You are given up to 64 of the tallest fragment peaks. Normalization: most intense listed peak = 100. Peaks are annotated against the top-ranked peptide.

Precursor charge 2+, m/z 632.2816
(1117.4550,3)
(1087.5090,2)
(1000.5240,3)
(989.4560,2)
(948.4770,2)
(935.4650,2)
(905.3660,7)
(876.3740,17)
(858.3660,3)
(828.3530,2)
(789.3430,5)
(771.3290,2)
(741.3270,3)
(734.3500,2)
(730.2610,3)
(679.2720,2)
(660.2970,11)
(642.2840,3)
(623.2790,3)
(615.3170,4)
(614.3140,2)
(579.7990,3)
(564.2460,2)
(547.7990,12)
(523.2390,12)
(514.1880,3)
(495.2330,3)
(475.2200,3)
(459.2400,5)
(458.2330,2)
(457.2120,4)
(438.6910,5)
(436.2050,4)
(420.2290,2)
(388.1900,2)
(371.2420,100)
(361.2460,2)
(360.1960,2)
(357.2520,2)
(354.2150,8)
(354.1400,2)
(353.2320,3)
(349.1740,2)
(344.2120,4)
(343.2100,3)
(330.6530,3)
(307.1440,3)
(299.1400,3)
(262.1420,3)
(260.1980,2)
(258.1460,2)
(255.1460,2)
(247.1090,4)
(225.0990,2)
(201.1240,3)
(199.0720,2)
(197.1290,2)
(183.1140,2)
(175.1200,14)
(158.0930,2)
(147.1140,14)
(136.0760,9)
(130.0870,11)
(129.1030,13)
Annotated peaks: 147.1140 is y1, 262.1420 is y2, 349.1740 is y3, 436.2050 is y4, 523.2390 is y5, 660.2970 is y6, 330.6530 is y6 2+, 789.3430 is y7, 876.3740 is y8, 438.6910 is y8 2+, 989.4560 is y9, 495.2330 is y9 2+, 388.1900 is b3, 475.2200 is b4, 741.3270 is b6, 828.3530 is b7, 1117.4550 is b10, 129.1030 is y1-H2O, 130.0870 is y1-NH3, 642.2840 is y6-H2O, 771.3290 is y7-H2O, 858.3660 is y8-H2O, 457.2120 is b4-H2O, 247.1090 is a2, 360.1960 is a3, 623.2790 is precursor-H2O 2+, 354.1400 is int. SEH, 136.0760 is imm. Y
Likeliest peptide: [Gln->pyro-Glu]-QYISEHSSSDK
How sure: 0.99
Modified residues: cyclisation to pyroglutamate on the N-terminus; Monoisotopic mass: 1262.5415 Da; Mass error: +5.6 ppm; Cleavages seen: 9 of 10; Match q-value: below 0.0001; Residues whose order the peaks leave open: Q1-Y2

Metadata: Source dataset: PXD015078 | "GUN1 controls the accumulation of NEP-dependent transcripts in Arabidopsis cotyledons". Biological source: Arabidopsis thaliana. Soluble proteins from ground 6 DAS seedlings in HEPES buffer, short SDS-PAGE, in-gel trypsin digestion; nanoLC on a 40 cm C18 column, 60 min gradient, Q Exactive HF DDA (top 30). Experimental condition: strain: Col-0; genotype: wild type; material: seedlings (cotyledons); treatment: lincomycin; time: 6 days after sowing; extract: soluble protein fraction. Enzyme: trypsin.